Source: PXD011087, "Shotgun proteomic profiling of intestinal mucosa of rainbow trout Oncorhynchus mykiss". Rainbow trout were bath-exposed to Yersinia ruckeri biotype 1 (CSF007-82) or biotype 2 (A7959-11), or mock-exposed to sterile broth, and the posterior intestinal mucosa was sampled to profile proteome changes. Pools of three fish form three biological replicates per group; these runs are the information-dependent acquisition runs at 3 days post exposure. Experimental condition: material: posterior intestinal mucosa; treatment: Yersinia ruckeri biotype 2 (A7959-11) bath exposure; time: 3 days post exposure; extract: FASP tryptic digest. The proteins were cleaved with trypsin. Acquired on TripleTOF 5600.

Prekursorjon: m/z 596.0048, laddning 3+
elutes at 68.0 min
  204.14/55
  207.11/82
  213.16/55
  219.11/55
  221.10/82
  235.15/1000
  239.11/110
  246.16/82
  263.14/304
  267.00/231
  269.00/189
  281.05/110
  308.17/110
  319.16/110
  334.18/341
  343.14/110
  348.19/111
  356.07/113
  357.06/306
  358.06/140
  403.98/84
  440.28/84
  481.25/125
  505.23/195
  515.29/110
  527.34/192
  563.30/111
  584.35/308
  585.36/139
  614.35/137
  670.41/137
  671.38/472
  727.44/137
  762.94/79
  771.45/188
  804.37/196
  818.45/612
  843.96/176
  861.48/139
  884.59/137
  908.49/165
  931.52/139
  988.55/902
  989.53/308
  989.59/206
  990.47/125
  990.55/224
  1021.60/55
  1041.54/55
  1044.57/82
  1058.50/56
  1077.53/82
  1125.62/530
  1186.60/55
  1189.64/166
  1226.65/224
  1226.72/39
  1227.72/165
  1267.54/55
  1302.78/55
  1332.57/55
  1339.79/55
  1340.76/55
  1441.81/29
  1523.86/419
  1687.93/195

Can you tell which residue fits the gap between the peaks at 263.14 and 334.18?
The gap is 71.04, which matches alanine (A), residue mass 71.04.

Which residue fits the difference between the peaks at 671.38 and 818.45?
It works out to 147.07, which fits phenylalanine (F) (residue mass 147.07).

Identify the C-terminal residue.
The residue is arginine (R).

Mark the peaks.
584.35  y6
671.38  y7 +S
818.45  y8 +F
931.52  y9 +I
988.55  y10 +G
1125.62  y11 +H
1226.65  y12 +T
1523.86  y15 +AIL
843.96  y16++ +Y
263.14  b2 +VY
334.18  b3 +A
235.15  a2
239.11  int(TH)
308.17  int(HGI)
348.19  int(YAI)

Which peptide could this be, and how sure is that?
VYAILTHGIFSGPAIAR [0.99]